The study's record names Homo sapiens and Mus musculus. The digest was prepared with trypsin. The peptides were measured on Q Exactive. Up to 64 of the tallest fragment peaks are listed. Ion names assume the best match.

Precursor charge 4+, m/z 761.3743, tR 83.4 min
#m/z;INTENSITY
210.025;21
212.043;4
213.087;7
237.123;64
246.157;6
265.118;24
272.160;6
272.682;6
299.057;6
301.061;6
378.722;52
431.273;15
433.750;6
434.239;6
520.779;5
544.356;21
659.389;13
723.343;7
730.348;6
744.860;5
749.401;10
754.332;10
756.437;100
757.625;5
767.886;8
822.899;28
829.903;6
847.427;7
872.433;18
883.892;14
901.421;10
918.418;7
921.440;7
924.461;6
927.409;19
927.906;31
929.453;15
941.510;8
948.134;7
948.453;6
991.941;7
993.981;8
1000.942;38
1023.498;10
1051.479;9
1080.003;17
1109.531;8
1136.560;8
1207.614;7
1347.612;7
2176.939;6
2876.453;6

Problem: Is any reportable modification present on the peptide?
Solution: Yes. Modification entry: carbamidomethylation on C5.

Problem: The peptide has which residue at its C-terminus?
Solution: That is arginine (R).

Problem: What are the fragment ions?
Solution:
| m/z | ion |
|---|---|
| 246.157 | y_2 |
| 431.273 | y_4 |
| 544.356 | y_5 |
| 272.682 | y_5²⁺ |
| 659.389 | y_6 |
| 756.437 | y_7 |
| 378.722 | y_7²⁺ |
| 941.510 | y_9 |
| 847.427 | y_24³⁺ |
| 924.461 | y_26³⁺ |
| 948.134 | y_27³⁺ |
| 272.160 | b_3 |
| 754.332 | b_7 |
| 1023.498 | b_10 |
| 1207.614 | b_12 |
| 730.348 | b_14²⁺ |
| 822.899 | b_16²⁺ |
| 872.433 | b_17²⁺ |
| 929.453 | b_18²⁺ |
| 993.981 | b_19²⁺ |
| 1051.479 | b_20²⁺ |
| 1080.003 | b_21²⁺ |
| 433.750 | y_8-H2O²⁺ |
| 434.239 | y_8-NH3²⁺ |
| 1136.560 | y_22-NH3²⁺ |
| 213.087 | internal-PD |

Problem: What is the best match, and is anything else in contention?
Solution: SIAAC(cam)HNVGLLAHDGQVNEDGQPDLGKAR 99%

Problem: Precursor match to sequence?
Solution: The calculated value is m/z 761.3757, and the resulting error is -1.9 ppm.